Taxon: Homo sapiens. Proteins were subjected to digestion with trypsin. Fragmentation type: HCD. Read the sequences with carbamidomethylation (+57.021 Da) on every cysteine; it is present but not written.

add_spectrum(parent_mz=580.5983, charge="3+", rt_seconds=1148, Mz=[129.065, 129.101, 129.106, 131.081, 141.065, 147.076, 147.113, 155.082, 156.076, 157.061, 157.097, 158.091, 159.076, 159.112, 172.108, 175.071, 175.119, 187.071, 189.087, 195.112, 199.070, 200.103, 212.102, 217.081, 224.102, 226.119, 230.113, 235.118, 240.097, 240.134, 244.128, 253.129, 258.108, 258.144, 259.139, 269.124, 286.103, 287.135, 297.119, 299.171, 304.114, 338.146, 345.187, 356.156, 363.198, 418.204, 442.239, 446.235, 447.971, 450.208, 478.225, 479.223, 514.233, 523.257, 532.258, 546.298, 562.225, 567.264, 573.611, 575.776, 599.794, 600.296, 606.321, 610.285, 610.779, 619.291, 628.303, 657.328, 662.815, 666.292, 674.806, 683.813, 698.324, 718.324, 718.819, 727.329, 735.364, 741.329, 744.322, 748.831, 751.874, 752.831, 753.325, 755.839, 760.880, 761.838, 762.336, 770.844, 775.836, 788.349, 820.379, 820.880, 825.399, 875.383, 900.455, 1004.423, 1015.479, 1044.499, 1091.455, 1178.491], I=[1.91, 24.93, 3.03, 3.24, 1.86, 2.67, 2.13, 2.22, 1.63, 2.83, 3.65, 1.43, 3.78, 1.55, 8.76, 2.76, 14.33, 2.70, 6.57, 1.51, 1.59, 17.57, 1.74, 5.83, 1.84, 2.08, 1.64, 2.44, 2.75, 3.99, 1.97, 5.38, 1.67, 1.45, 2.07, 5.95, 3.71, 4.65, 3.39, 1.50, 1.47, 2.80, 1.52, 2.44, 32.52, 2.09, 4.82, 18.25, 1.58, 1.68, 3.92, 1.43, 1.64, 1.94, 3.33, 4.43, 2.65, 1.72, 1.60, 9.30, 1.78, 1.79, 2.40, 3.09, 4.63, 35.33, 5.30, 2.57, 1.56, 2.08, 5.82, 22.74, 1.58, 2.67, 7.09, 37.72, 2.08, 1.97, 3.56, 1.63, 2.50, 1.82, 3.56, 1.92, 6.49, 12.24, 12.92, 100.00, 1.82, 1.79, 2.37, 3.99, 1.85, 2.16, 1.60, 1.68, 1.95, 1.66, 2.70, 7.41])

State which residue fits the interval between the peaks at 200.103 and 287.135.
The distance between the peaks is 87.032, which fits the residue mass of serine (S), 87.032.

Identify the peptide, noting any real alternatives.
1. [+43.0058]-GVSSESSGDREKDSTR | 0.99

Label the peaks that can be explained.
147.08: internal SS-CO
157.06: internal SS-H2O
158.09: y1-NH3
172.11: a2
175.07: internal SS
175.12: y1
189.09: internal ST
199.07: internal SE-H2O
200.10: b2
217.08: internal SE
240.13: internal EK-H2O
244.13: internal KD
258.14: internal EK
259.14: a3
269.12: b3-H2O
286.10: internal SSE-H2O
287.14: b3
304.11: internal SSE
345.19: y3-H2O
356.16: b4-H2O
363.20: y3
446.24: y7²⁺
478.23: y4
514.23: y14³⁺
523.26: y9-H2O²⁺
532.26: y9²⁺
567.26: y10-NH3²⁺
575.78: y10²⁺
606.32: y5
610.29: y11-H2O²⁺
610.78: y11-NH3²⁺
619.29: y11²⁺
674.81: y12-H2O²⁺
683.81: y12²⁺
718.82: y13-NH3²⁺
727.33: y13²⁺
735.36: y6
761.84: y14-H2O²⁺
762.34: y14-NH3²⁺
770.84: y14²⁺
820.38: y15²⁺
820.88: y15²⁺ 13C